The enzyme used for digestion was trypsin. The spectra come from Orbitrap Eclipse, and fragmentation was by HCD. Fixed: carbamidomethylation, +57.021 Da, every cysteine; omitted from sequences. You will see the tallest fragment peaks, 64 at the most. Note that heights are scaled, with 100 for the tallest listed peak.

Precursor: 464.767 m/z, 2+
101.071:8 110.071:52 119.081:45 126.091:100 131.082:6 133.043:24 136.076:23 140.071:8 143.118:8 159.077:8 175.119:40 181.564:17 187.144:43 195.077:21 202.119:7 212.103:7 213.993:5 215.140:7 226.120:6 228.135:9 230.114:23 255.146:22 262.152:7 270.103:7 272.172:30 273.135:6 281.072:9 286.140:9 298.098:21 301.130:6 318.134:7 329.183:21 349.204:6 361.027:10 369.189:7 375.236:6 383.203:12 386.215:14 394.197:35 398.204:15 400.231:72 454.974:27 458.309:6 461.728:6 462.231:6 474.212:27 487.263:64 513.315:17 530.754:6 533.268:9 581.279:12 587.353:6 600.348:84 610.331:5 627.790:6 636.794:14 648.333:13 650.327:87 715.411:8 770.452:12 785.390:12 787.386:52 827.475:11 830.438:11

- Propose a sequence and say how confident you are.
  #1 TGK(ac)SIPQR - high

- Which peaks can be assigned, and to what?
  101.071 -> immonium Q, 126.091 -> immonium K(ac)-NH3, 131.082 -> a2, 143.118 -> immonium K(ac), 159.077 -> b2, 175.119 -> y1, 329.183 -> b3, 383.203 -> y3-NH3, 398.204 -> b4-H2O, 400.231 -> y3, 513.315 -> y4, 600.348 -> y5, 770.452 -> y6, 827.475 -> y7
Probable co-eluting peptide: TQTLCHYTNPR [z=3] - 230.114 -> b2, 272.172 -> y2, 386.215 -> y3, 487.263 -> y4, 650.327 -> y5, 787.386 -> y6